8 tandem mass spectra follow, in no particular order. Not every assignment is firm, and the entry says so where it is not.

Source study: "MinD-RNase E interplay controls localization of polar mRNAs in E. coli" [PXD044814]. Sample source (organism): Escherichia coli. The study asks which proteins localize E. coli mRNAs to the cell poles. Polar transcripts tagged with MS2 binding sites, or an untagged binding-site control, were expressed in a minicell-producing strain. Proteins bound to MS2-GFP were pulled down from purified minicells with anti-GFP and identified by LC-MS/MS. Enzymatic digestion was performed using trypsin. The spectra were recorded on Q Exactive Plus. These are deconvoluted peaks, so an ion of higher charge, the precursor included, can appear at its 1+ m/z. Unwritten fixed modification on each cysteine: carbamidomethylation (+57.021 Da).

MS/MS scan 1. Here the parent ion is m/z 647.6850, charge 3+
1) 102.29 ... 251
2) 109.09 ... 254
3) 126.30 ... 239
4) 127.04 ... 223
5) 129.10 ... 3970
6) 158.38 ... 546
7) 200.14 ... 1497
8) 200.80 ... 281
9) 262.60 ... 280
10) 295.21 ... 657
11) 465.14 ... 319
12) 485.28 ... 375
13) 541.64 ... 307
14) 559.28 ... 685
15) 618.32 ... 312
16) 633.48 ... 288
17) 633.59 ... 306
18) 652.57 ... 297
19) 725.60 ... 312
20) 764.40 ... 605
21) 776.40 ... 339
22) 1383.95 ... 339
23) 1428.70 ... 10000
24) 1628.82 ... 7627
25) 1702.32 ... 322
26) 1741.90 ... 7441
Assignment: AKITVPVDATEEQVRER - 90%
Mods: none
Chemical formula: C82H141N25O29
Calculated mass: 1940.0327 Da
Protein: Leucine--tRNA ligase (leuS, Q8XBN8)
Observed mass: 1940.033 Da
Residues the ladder does not order: A1-K2, P6-D8, A9-R17
Fragment annotation:
ion	m/z
b2+	200.14
b3-H2O+	295.21
y9++	559.28
y13++	764.40
y12+	1428.70
y14+	1628.82
y15+	1741.90

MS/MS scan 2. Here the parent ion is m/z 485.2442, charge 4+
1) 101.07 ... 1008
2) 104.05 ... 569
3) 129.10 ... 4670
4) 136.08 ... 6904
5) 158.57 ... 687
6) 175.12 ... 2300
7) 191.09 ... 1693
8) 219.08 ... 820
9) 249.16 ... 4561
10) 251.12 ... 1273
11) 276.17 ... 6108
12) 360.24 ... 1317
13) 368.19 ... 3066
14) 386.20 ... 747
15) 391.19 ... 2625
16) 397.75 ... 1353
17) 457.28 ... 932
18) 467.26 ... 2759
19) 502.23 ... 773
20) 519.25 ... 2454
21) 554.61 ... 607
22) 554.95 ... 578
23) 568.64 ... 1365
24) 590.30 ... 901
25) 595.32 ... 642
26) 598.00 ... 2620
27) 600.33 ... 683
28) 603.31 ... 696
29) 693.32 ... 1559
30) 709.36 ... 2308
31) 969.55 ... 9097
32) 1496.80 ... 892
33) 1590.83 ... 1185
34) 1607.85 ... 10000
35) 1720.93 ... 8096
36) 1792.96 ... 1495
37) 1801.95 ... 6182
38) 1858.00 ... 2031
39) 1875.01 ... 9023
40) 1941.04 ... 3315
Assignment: YIIKDEQKNESAQDTR - 90%
Mods: none
Chemical formula: C81H132N24O31
Calculated mass: 1936.9490 Da
Protein: Uncharacterized protein YejA (yejA, P33913)
Observed mass: 1936.948 Da
Residues the ladder does not order: Y1-I2, I3-S11
Fragment annotation:
ion	m/z
imm(Q)	101.07
imm(Y)	136.08
y1+	175.12
a2+	249.16
y4-H2O++	251.12
y2+	276.17
internal EQK-H2O	368.19
internal EQK	386.20
y3+	391.19
y4-NH3+	502.23
y4+	519.25
y14+++	554.61
y5+	590.30

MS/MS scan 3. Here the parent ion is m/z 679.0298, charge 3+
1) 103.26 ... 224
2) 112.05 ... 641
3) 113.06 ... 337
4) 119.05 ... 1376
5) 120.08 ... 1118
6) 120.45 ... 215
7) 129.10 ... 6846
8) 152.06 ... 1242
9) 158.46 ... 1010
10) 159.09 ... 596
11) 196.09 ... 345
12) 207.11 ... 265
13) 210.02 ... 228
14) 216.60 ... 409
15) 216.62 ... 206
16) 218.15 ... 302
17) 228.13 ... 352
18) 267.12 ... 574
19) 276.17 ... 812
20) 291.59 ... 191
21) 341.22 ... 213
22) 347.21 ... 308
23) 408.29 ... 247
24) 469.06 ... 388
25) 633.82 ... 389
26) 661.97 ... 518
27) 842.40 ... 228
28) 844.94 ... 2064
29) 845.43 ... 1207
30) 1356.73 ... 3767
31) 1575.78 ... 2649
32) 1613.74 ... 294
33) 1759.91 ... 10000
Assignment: FKAIATPDRAAFDQWVAK - 60%
Observed mass: 2034.068 Da
Fragment annotation:
ion	m/z
imm(F)	120.08
y1-H2O+	129.10
imm(W)	159.09
y2+	218.15
b2+	276.17
b3+	347.21
y15++	844.94
y14+	1575.78
y16+	1759.91

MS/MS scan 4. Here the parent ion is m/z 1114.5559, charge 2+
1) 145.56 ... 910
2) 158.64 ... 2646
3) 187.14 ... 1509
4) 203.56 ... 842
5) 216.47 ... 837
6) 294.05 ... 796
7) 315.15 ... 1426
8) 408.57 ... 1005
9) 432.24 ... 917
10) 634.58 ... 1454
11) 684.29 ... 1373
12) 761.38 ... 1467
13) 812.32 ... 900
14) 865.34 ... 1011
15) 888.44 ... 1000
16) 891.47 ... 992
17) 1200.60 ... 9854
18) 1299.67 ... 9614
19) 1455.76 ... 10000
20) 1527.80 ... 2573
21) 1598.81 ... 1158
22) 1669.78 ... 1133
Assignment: TLDDDAAAGVVAQLQAEQGVEK - 60%
Observed mass: 2227.097 Da
Fragment annotation:
ion	m/z
a2+	187.14
y4+	432.24
b7-H2O+	684.29
b9-H2O+	812.32
y8+	888.44
y11+	1200.60
y12+	1299.67
y14+	1455.76

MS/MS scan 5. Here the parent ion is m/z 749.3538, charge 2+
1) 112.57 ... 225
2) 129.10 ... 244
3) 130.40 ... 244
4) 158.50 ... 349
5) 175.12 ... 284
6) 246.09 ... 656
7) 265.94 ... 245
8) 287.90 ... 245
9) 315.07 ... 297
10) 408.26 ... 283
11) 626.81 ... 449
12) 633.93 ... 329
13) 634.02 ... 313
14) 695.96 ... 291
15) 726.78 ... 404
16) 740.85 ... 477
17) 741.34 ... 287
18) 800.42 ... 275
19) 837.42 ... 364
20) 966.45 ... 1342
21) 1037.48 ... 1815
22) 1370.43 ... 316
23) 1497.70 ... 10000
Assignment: NMSKAEAFEESVR - 90%
Mods: none
Chemical formula: C62H100N18O23S
Calculated mass: 1496.6929 Da
Protein: Oligopeptide transport ATP-binding protein OppD (oppD, P76027)
Observed mass: 1496.693 Da
Residues the ladder does not order: N1-M2, S3-K4, A7-V12
Fragment annotation:
ion	m/z
y1+	175.12
b2+	246.09
y11++	626.81
y7+	837.42
y8+	966.45
y9+	1037.48
parent+	1497.70

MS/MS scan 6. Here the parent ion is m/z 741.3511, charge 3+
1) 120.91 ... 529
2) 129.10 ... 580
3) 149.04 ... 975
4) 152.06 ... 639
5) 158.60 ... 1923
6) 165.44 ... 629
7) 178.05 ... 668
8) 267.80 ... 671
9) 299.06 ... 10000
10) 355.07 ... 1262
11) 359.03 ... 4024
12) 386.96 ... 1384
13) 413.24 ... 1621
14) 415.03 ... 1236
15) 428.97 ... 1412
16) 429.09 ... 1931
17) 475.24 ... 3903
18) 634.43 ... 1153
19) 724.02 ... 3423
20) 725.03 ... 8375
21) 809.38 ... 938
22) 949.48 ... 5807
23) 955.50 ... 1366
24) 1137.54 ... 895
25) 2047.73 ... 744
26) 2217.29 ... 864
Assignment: QGEGKDLNNESTPMAFENIK - 60%
Observed mass: 2221.031 Da
Fragment annotation:
ion	m/z
y1-H2O+	129.10
y8++	475.24
y8+	949.48
y10+	1137.54

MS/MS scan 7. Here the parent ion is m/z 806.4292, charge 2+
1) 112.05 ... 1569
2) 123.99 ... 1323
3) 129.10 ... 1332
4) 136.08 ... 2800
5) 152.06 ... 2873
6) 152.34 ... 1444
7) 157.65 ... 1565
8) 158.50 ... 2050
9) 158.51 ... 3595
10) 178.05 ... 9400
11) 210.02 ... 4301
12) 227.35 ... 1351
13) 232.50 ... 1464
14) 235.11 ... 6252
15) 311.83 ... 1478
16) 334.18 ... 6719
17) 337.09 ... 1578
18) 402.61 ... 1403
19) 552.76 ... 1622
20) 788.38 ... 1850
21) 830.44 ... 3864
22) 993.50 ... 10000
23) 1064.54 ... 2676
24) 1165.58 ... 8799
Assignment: YAVITAYNGGAGSVLR - 90%
Mods: none
Chemical formula: C72H114N20O22
Calculated mass: 1610.8417 Da
Protein: Membrane-bound lytic murein transglycosylase C (mltC, Q8XCS6)
Observed mass: 1610.844 Da
Residues the ladder does not order: Y1-A2, N8-R16
Fragment annotation:
ion	m/z
imm(Y)	136.08
b2+	235.11
b3+	334.18
y9+	830.44
y10+	993.50
y11+	1064.54
y12+	1165.58

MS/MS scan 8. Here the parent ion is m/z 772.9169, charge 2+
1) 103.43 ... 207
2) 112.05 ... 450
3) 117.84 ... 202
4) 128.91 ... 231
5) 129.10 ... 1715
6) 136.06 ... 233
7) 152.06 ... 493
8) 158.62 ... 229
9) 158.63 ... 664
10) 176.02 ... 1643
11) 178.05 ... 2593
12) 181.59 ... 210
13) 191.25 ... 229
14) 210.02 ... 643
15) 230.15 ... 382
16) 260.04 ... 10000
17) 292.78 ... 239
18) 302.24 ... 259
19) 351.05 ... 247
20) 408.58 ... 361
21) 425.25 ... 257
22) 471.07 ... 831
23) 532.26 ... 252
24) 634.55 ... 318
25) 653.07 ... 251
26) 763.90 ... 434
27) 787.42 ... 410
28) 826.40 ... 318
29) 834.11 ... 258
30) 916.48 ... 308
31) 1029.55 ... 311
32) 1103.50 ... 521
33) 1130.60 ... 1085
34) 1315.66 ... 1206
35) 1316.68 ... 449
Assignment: TKNATLEVAEALER - 90%
Mods: none
Chemical formula: C65H113N19O24
Calculated mass: 1543.8206 Da
Protein: ATP-dependent RNA helicase DeaD (deaD, Q8XA87)
Observed mass: 1543.819 Da
Residues the ladder does not order: T1-K2, N3-A4, V8-R14
Fragment annotation:
ion	m/z
b2+	230.15
parent-H2O++	763.90
y7+	787.42
y8+	916.48
y9+	1029.55
y10+	1130.60
y12+	1315.66